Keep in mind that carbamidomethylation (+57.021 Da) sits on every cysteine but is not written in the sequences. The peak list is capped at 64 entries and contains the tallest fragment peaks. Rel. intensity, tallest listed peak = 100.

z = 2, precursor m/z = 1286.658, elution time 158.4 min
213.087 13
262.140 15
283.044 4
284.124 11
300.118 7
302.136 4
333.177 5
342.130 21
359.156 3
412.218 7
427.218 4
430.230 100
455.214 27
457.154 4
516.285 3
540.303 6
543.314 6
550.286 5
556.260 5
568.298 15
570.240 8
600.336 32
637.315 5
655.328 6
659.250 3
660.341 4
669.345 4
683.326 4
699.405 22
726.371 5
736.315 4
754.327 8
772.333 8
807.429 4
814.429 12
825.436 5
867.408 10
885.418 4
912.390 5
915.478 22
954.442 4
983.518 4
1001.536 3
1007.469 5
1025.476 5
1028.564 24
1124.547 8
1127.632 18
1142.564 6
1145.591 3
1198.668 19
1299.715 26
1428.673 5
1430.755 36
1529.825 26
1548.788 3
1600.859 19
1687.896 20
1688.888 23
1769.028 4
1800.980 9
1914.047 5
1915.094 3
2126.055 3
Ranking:
  DTTPDELLSAVMTAVLTDVGLPADK: firm, 99%
Elemental formula: C111H186N26O41S
Calculated monoisotopic mass: 2571.2990 Da
Share of listed intensity explained: 83%
Cleavages seen: 18 of 24
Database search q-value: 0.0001
Species: Sparus aurata
Assigned peaks: y2 262.140 | y3 333.177 | y4 430.230 | y5 543.314 | y6 600.336 | y7 699.405 | y8 814.429 | y9 915.478 | y10 1028.564 | y11 1127.632 | y12 1198.668 | y13 1299.715 | y14 1430.755 | y15 1529.825 | y16 1600.859 | y17 1687.896 | y18 1800.980 | y19 1914.047 | b6 659.250 | b7 772.333 | b8 885.418 | b11 1142.564 | y4-H2O 412.218 | b3-H2O 300.118 | b7-H2O 754.327 | b8-H2O 867.408 | b9-H2O 954.442 | b10-H2O 1025.476 | b11-H2O 1124.547 | internal-PD 213.087 | internal-PAD 284.124 | internal-PDE 342.130 | internal-PDEL 455.214 | internal-PDELL 568.298 | internal-PDELLS 655.328 | y17 13C 1688.888

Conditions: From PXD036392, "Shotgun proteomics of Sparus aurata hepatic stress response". Material from Sparus aurata was analysed. The sample: material: liver; trial: overcrowding; time: 54 days. Digestion enzyme: trypsin. The experiment used Q Exactive as its mass spectrometer.